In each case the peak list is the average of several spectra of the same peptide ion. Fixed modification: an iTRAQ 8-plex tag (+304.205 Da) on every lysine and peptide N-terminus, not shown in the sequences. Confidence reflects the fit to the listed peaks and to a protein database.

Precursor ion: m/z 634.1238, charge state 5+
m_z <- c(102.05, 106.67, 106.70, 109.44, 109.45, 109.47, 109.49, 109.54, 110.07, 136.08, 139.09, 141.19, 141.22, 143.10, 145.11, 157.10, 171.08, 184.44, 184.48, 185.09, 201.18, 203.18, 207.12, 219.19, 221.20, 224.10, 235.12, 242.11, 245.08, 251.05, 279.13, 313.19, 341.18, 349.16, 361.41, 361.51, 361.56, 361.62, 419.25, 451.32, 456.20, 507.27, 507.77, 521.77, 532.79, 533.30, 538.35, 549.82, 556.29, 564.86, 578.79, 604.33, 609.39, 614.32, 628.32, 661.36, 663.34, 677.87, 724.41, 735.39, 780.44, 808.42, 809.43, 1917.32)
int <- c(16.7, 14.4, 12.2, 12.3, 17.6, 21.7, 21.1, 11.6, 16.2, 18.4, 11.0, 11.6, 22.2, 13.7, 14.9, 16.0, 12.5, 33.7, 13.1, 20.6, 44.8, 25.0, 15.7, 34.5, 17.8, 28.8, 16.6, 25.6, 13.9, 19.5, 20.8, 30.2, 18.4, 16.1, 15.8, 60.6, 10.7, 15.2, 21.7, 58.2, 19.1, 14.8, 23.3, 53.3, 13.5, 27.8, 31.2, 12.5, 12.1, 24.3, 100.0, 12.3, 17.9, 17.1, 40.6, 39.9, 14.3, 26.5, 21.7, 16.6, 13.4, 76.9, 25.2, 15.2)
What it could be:
1. NNAGFPHNVVFDEDEIPSGVDASK, probability 99%
Molecular formula: C125[13C]14H212N36[15N]2O46 | Theoretical neutral mass: 3165.5828 Da | Explained intensity: 49% | Bonds covered: 14 of 23 | Protein: Plastocyanin minor isoform, chloroplastic (PETE, P11490)
Peak identities: {"Imm-E": 102.05, "Imm-H": 110.07, "internal-PSG-H2O": 224.10, "internal-PSG": 242.11, "internal-NVV": 313.19, "internal-PSGV": 341.18, "internal-PHN": 349.16, "b1+": 419.25, "y1+": 451.32, "internal-PSGVD": 456.20, "b7++": 521.77, "y8++": 532.79, "b2+": 533.30, "y2+": 538.35, "b8++": 578.79, "b3+": 604.33, "y3+": 609.39, "b9++": 628.32, "b4+": 661.36, "b10++": 677.87, "y4+": 724.41, "b5+": 808.42, "b5+ M+1": 809.43}

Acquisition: The sample under study is from Arabidopsis thaliana. Fragmentation type: HCD.